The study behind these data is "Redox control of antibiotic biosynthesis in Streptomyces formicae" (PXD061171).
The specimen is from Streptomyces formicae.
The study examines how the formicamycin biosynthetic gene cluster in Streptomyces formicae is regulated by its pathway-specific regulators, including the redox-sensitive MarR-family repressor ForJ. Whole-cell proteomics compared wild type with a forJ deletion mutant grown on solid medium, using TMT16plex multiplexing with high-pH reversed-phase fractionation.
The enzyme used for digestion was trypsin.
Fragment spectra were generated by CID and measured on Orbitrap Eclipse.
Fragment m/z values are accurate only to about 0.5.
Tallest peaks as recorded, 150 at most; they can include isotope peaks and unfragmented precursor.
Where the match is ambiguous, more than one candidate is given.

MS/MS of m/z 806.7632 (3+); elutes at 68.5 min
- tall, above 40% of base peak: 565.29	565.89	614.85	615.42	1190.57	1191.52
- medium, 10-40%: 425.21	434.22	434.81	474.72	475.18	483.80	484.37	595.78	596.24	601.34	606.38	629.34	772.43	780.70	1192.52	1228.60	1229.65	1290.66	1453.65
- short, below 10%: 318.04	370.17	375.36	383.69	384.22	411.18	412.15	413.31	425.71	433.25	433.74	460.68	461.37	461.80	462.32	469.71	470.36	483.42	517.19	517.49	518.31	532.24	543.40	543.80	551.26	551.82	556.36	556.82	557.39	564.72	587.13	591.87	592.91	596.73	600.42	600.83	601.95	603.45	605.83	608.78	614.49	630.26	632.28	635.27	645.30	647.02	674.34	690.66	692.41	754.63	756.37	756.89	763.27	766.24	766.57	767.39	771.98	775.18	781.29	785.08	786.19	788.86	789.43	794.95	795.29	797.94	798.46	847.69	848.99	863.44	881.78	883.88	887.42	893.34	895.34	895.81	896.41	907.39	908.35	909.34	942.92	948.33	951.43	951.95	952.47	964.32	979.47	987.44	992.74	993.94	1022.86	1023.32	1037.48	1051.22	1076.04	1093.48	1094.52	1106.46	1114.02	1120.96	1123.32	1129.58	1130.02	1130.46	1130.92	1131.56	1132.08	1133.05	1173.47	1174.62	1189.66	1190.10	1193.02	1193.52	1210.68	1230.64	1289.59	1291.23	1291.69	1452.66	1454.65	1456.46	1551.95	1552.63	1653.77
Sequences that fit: {"[TMTpro]-QPVHTVYVPGEQFDAASIR": "99%"}
PTMs: a TMTpro tag on the N-terminus
Chemical formula: C103[13C]7H169N27[15N]2O32
Calculated monoisotopic mass: 2417.2664 Da
Backbone bonds with an ion: 10 of 18
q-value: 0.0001
From protein: Uncharacterized protein (KY5_0894c, A0A291Q2S6)
Location: 42-60
Taxon: Streptomyces formicae
Neutral mass: 2417.268 Da
Order taken from the database: P2-V3, G10-E11, Q12-D14, A15-R19
Peak identities: b4^2 383.69, b1 433.25, b5^2 434.22, b6^2 483.80, y5 517.19, b7^2 565.29, y11^2 596.24, a3 601.34, b8^2 614.85, b3 629.34, b3+i 630.26, y12^2 645.30, b4 766.57, y8 907.39, y8+i 908.35, y10 1093.48, y10+i 1094.52, b7 1129.58, y11 1190.57, b8 1228.60, b8+i 1229.65, y12 1289.59, y13 1452.66